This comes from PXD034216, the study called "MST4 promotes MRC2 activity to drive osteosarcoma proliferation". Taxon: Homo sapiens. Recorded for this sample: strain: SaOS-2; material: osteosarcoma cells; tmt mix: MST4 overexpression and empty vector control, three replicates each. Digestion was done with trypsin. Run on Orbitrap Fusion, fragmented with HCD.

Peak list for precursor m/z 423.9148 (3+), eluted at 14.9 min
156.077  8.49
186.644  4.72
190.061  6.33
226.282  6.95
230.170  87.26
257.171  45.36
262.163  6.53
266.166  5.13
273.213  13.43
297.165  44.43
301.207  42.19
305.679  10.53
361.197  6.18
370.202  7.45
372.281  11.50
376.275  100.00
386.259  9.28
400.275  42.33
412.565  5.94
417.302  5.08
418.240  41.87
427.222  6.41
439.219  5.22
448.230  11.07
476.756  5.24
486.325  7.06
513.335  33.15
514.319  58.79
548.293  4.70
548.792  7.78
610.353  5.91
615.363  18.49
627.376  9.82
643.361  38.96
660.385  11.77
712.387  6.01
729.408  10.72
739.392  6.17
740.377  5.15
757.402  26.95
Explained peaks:
376.28  y_1
513.34  y_2
257.17  y_2 2+
627.38  y_3
301.21  b_1
400.28  b_2
514.32  b_3
643.36  b_4
757.40  b_5
610.35  y_3-NH3
305.68  y_3-NH3 2+
370.20  y_4-NH3 2+
427.22  y_5-NH3 2+
476.76  y_6-NH3 2+
739.39  b_5-H2O
740.38  b_5-NH3
439.22  b_6-NH3 2+
273.21  a_1
372.28  a_2
486.33  a_3
615.36  a_4
729.41  a_5
418.24  precursor-NH3 3+
230.17  intact tag
Proposed peptide: (+229.16)-AVNENHK(+229.16)
Confidence: 99%
Formula: C49[13C]8H94N14[15N]2O16; Explained intensity: 81%; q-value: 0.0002; Source protein: Serine/threonine-protein phosphatase 2A activator (PTPA, Q15257); Protein positions: 278-284; Species: Homo sapiens; Residues the ladder does not order: none